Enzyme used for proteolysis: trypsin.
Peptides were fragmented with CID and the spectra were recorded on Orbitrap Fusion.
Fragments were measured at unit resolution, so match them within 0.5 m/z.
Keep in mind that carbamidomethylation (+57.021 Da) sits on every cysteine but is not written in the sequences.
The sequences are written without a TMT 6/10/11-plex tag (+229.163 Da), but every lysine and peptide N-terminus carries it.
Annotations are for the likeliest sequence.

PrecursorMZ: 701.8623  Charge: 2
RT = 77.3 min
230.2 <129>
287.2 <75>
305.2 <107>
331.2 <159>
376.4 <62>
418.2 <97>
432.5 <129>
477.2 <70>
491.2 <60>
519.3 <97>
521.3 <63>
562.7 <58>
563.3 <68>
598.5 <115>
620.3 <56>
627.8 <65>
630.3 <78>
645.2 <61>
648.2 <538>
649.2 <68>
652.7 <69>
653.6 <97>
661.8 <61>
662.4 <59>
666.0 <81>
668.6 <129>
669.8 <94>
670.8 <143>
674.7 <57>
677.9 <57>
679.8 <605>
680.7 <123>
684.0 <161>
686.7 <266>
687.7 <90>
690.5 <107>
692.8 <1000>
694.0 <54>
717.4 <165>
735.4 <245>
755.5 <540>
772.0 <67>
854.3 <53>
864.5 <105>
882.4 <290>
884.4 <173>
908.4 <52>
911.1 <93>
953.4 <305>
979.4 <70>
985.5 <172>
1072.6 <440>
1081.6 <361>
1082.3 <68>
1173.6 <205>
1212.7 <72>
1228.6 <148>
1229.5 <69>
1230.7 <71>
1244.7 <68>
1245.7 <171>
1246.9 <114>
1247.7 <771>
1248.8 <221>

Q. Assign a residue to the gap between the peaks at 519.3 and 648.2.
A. Gap of 128.9 observed, consistent with residue mass 129.0 for glutamate (E).

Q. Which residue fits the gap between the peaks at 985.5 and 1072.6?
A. Subtraction gives 87.1, which matches the residue mass of serine (S) (87.0).

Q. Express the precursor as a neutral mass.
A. With 1.00728 as the proton mass, (m/z − 1.00728) × 2 = 1401.710 Da.

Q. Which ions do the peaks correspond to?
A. 305.2 -> y2-NH3+ | 331.2 -> b1+ | 418.2 -> b2+ | 491.2 -> a3+ | 519.3 -> b3+ | 521.3 -> y4+ | 620.3 -> a4+ | 630.3 -> b4-H2O+ | 648.2 -> b4+ | 649.2 -> b4+ 13C | 668.6 -> y5+ | 692.8 -> parent-H2O++ | 717.4 -> b5-H2O+ | 735.4 -> b5+ | 755.5 -> y6+ | 864.5 -> b6-H2O+ | 882.4 -> b6+ | 884.4 -> y7+ | 953.4 -> b7+ | 985.5 -> y8+ | 1072.6 -> y9+ | 1081.6 -> b8+ | 1228.6 -> b9+ | 1229.5 -> b9+ 13C

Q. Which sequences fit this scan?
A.
- TSTESFAQFR	confident

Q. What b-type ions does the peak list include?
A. b1, b2, b3, b4, b5, b6, b7, b8 and b9.

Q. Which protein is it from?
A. 26S proteasome non-ATPase regulatory subunit 6 (PAPYR_412, A0ABQ8UVM7), residues 32 to 41.

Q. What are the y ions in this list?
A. y4, y5, y6, y7, y8 and y9.